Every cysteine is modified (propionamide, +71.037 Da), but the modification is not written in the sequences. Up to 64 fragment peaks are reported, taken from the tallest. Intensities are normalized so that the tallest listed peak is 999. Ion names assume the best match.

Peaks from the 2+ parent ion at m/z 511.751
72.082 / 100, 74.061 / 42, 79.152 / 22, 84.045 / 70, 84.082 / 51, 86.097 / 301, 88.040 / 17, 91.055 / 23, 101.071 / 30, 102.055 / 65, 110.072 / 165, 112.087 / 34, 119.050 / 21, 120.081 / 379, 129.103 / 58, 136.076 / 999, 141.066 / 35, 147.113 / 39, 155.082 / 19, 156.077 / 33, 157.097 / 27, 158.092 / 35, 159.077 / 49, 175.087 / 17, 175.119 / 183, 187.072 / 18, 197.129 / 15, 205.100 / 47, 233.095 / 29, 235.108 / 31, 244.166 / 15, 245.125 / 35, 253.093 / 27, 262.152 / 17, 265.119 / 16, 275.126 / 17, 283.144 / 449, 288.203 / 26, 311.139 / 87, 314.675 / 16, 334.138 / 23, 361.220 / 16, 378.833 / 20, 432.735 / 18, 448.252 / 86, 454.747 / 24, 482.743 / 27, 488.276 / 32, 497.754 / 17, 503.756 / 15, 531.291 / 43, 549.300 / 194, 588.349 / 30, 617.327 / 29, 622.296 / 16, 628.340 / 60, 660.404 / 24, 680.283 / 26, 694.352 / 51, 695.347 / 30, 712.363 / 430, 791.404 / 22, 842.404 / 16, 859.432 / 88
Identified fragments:
175.12 y1
262.15 y2
361.22 y3
448.25 y4
549.30 y5
712.36 y6
859.43 y7
311.14 b2
158.09 y1-NH3
245.13 y2-NH3
531.29 y5-H2O
694.35 y6-H2O
842.40 y7-NH3
283.14 a2
265.12 int. YT
72.08 immonium V
74.06 immonium T
112.09 immonium R-NH3
120.08 immonium F
136.08 immonium Y
Match: YFYTSVSR
Estimated probability: 0.99
Formula: C48H67N11O14
Theoretical neutral mass: 1021.4869 Da
Share of listed intensity explained: 66%
Bonds covered: 7 of 7
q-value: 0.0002
From protein: HLA class I histocompatibility antigen, B alpha chain (HLA-B, P01889)
Protein positions: 31-38
Taxon: Homo sapiens

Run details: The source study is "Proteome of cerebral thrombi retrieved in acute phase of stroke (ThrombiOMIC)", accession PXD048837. Organism of origin: Homo sapiens. Conditions of this sample: material: cerebral thrombus; clinical group: acute ischemic stroke with large vessel occlusion; treatment: mechanical thrombectomy; extract: gel portion 130-40 kDa, in-gel tryptic digest. Digestion protease: trypsin. Spectra were acquired by HCD fragmentation; the instrument was Q Exactive.